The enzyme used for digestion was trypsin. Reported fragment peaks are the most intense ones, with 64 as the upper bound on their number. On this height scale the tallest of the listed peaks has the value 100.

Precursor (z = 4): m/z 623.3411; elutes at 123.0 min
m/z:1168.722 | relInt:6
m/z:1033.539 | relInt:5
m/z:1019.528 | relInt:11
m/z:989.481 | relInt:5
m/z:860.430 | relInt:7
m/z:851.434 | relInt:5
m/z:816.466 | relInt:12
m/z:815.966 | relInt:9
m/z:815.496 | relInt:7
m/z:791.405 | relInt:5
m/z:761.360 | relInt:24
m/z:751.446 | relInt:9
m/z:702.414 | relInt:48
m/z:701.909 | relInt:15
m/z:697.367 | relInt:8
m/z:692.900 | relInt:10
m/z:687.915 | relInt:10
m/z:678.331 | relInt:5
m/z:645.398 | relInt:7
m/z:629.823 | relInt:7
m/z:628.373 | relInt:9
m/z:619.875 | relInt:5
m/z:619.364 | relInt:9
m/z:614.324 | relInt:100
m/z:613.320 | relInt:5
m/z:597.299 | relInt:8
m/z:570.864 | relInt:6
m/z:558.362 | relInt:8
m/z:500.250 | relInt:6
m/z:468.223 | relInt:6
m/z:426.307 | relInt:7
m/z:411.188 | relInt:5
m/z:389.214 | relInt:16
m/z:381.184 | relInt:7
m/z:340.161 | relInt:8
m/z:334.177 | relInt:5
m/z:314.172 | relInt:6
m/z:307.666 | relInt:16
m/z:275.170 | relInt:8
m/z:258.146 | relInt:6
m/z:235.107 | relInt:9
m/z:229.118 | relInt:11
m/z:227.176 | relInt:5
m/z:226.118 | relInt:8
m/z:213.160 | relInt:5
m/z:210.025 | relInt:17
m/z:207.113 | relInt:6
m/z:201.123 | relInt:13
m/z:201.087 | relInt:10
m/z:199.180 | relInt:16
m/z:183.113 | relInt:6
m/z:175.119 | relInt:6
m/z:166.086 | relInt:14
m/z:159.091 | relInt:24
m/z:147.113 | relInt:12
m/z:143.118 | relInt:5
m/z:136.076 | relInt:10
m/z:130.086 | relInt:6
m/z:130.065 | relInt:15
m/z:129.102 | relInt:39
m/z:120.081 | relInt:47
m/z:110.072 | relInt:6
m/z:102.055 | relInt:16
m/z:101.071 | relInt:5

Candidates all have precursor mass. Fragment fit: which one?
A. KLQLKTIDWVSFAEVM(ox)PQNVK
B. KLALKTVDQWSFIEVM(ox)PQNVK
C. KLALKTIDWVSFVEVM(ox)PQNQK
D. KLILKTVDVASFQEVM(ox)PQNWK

The peptide is KLALKTIDWVSFVEVM(ox)PQNQK (C).

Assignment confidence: near certain, 99%
Peak annotations:
mz,ion
147.113,y1
275.170,y2
389.214,y3
614.324,y5
307.666,y5^2
761.360,y6
381.184,y6^2
860.430,y7
989.481,y8
426.307,b4
628.373,b11^2
701.909,b12^2
751.446,b13^2
815.966,b14^2
129.102,y1-H2O
130.086,y1-NH3
258.146,y2-NH3
500.250,y4-NH3
597.299,y5-NH3
697.367,y6-CH4SO
619.364,b11-H2O^2
692.900,b12-H2O^2
201.123,ID-CO internal
207.113,SF-CO internal
226.118,PQ internal
229.118,ID internal
235.107,SF internal
334.177,VSF internal
340.161,PQN internal
468.223,PQNQ internal
101.071,Q immonium
102.055,E immonium
120.081,F immonium
159.091,W immonium
816.466,b14^2 iso1